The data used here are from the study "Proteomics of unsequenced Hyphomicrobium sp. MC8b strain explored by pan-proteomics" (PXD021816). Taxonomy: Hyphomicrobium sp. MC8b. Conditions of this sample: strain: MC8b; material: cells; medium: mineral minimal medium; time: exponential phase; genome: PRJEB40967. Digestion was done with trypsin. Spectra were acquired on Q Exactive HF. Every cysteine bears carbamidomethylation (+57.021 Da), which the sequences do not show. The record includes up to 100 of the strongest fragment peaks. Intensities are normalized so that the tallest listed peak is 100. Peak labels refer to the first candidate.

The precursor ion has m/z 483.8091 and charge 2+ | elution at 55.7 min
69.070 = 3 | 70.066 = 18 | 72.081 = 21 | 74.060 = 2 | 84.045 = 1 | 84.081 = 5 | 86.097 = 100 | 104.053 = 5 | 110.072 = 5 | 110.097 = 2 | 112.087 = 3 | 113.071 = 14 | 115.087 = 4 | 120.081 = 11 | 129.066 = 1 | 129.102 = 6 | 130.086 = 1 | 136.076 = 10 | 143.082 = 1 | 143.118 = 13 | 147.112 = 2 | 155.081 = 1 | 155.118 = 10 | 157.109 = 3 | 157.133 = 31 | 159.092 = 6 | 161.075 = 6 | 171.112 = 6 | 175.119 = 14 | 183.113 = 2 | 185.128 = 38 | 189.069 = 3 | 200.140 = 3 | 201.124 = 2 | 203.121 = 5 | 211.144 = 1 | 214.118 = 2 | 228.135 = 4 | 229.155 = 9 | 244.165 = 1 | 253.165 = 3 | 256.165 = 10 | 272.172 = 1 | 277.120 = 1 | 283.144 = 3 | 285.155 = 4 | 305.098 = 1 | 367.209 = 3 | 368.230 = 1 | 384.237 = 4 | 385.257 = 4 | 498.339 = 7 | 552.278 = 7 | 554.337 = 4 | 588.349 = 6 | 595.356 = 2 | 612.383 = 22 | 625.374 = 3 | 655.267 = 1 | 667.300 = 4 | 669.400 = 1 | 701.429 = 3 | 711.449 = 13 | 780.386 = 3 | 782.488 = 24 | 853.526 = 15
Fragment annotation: 229.155 y2; 385.257 y3; 498.339 y4; 612.383 y5; 711.449 y6; 782.488 y7; 853.526 y8; 185.128 b2; 256.165 b3; 211.144 y2-H2O; 368.230 y3-NH3; 595.356 y5-NH3; 157.133 a2; 115.087 int(AA-CO); 143.082 int(AA); 143.118 int(AV-CO); 171.112 int(AV); 200.140 int(NL-CO); 214.118 int(VN); 228.135 int(NL); 285.155 int(AVN); 384.237 int(NLR); 70.066 imm P; 72.081 imm V; 86.097 imm L/I; 112.087 imm R-NH3
Ranking:
1. IAAVNLRPL (99%)
Error: +1.5 ppm
Bond coverage: 7 of 8
Order taken from the database: P8-L9